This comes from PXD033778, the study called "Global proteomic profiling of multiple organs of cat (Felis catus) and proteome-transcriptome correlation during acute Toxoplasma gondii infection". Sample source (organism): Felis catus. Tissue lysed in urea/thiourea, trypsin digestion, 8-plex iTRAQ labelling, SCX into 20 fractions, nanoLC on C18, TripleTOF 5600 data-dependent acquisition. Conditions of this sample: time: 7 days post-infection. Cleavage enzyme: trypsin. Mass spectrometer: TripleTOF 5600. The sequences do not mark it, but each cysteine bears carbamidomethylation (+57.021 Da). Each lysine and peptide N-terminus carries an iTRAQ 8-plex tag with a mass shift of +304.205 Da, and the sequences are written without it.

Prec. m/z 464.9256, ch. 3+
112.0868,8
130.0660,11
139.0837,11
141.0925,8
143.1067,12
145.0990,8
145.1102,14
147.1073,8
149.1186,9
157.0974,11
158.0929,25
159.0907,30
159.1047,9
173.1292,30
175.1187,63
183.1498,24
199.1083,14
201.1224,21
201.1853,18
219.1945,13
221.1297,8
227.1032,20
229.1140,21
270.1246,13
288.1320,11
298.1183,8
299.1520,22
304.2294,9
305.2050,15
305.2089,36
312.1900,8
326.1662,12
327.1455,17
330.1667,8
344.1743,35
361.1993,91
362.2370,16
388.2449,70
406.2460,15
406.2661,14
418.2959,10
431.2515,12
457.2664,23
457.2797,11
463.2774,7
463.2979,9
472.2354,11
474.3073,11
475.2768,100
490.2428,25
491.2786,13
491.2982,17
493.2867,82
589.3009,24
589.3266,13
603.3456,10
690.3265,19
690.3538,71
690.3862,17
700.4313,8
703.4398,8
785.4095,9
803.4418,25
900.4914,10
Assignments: 175.12 = y1 +R, 361.20 = y2 +W, 490.24 = y3 +E, 589.30 = y4 +V, 690.35 = y5 +T, 803.44 = y6 +I, 900.49 = y7 +P, 406.27 = b1 +T, 493.29 = b2 +S, 703.44 = b4 +PI, 158.09 = y1-NH3, 344.17 = y2-NH3, 472.24 = y3-H2O, 475.28 = b2-H2O, 173.13 = internal TV-CO, 201.12 = internal TV, 312.19 = internal PIT, 330.17 = internal TVE, 112.09 = imm R-NH3, 159.09 = imm W
Top candidate: TSPITVEWR (prob. 65%); alternatively TSPLTVEWR (prob. 35%)
Precursor neutral mass: 1391.755 Da